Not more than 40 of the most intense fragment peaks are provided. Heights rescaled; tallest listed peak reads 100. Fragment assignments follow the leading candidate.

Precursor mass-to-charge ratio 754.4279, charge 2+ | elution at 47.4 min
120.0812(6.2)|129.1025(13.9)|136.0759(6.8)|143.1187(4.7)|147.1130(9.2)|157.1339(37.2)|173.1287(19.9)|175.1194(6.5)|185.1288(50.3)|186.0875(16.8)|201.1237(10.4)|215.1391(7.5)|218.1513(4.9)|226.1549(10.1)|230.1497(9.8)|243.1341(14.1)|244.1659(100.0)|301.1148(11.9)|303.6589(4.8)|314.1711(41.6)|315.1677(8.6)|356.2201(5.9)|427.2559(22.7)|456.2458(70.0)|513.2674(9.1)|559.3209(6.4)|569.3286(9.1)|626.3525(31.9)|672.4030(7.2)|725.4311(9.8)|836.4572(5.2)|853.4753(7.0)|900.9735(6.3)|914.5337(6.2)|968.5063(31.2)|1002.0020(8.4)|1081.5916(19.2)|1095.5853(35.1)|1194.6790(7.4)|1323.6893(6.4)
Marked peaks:
147.1130,y1
244.1659,y2
456.2458,y4
569.3286,y5
626.3525,y6
853.4753,y8
968.5063,y9
1081.5916,y10
1194.6790,y11
185.1288,b2
314.1711,b3
427.2559,b4
129.1025,y1-H2O
226.1549,y2-H2O
836.4572,y8-NH3
157.1339,a2
215.1391,int. LE-CO
243.1341,int. LE
356.2201,int. LEL
Peptide candidates:
1. ALELLDQVGIPDPK (prob. 99%)
Modifications: none
Precursor mass error: +7.9 ppm
Explained intensity: 71%
Bonds covered: 10 of 13
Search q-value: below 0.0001
Protein match: Peptide ABC transporter ATP-binding protein (dppD, A0AAU8UV66)
Residues: 129-142
Probable co-eluting peptide: TVNMM(ox)ELINNIAK, charge 2, m/z 753.89; its peaks: b2 201.1237, y2 218.1513, b3 315.1677, y5 559.3209, y6 672.4030, y8 914.5337

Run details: The sample comes from Burkholderia sp. H5.7(2011). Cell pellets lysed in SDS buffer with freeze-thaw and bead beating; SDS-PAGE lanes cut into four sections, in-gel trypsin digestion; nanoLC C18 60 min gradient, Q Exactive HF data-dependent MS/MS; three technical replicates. Sample conditions: strain: SRS-46; genome: SAMN08567954; material: cells; treatment: untreated (no uranium); dose: 0 µM uranium; time: 1 day; medium: 4 M medium with 0.04% yeast extract. Digested with trypsin.